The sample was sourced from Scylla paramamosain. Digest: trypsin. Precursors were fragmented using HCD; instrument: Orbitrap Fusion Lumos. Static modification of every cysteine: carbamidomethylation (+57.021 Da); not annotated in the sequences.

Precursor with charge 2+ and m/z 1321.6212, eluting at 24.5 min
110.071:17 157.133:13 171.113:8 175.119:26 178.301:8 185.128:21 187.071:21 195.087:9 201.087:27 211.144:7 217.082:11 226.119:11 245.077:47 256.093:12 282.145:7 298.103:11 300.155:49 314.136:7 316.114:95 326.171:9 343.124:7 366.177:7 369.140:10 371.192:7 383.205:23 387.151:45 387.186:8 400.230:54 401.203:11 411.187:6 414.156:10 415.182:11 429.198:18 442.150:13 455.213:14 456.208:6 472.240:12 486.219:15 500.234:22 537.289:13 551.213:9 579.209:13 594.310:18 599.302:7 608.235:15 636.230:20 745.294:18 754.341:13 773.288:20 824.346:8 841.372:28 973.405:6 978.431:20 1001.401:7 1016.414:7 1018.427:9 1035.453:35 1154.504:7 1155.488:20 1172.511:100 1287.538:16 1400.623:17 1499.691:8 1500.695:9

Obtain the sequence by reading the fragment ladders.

The precursor has m/z 1321.6212 and charge 2+, which gives a neutral mass of 2641.228 Da.

y ladder as read from the C-terminus, with water plus a proton (19.018) as the base:
y1 175.119: +156.101 = R
y3 400.230: +225.111 = a gap, perhaps P + Q
y4 537.289: +137.059 = H
y5 594.310: +57.021 = G
y6 754.341: +160.031 = C(+57.02)
y7 841.372: +87.031 = S
y8 978.431: +137.059 = H
y9 1035.453: +57.022 = G
y10 1172.511: +137.058 = H
y11 1287.538: +115.027 = D
y12 1400.623: +113.085 = L/I
y13 1499.691: +99.068 = V
Last y ion to MH+: 1142.54 = a gap, not read here

With a proton (1.007) as the starting point, the b ladder from the N-terminus reads:
b2 185.128: +184.121 = a gap, perhaps A + L/I
b3 300.155: +115.027 = D
b4 429.198: +129.043 = E
b5 500.234: +71.036 = A
b6 599.302: +99.068 = V

b 599.302 plus y 1499.691 differs from the neutral mass plus two protons by 544.25 = a gap, not read here

Result: (184.121 Da)DEAV(544.25 Da)VLDHGHSCGH(225.111 Da)R, incomplete where a mass is shown. I and L are not distinguished.

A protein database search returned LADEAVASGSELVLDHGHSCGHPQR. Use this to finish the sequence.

The gap of 184.121 is LA, calculated 184.121.
The gap of 544.25 is ASGSEL, calculated 544.249.
The gap of 225.111 is PQ, calculated 225.111.
Calculated mass 2641.230 Da; observed 2641.228 Da.

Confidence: high
Identified fragments: 110.071 imm. H, 157.133 a2, 171.113 internal-AV, 175.119 y1, 185.128 b2, 187.071 internal-AD, 195.087 internal-HG, 201.087 internal-EA, 217.082 internal-SE, 226.119 internal-PQ, 245.077 internal-DE, 282.145 b3-H2O, 298.103 internal-ADE-H2O, 300.155 b3, 316.114 internal-ADE, 366.177 internal-LDH, 371.192 internal-EAVA, 383.205 y3-NH3, 387.151 internal-ADEA, 387.186 internal-GSEL, 400.230 y3, 401.203 a4, 411.187 b4-H2O, 415.182 internal-DEAV, 429.198 b4, 442.150 internal-GHSC, 472.240 a5, 500.234 b5, 537.289 y4, 594.310 y5, 599.302 b6, 754.341 y6, 824.346 y7-NH3, 841.372 y7, 978.431 y8, 1018.427 y9-NH3, 1035.453 y9, 1154.504 y10-H2O, 1155.488 y10-NH3, 1172.511 y10, 1287.538 y11, 1400.623 y12, 1499.691 y13, 1500.695 y13 13C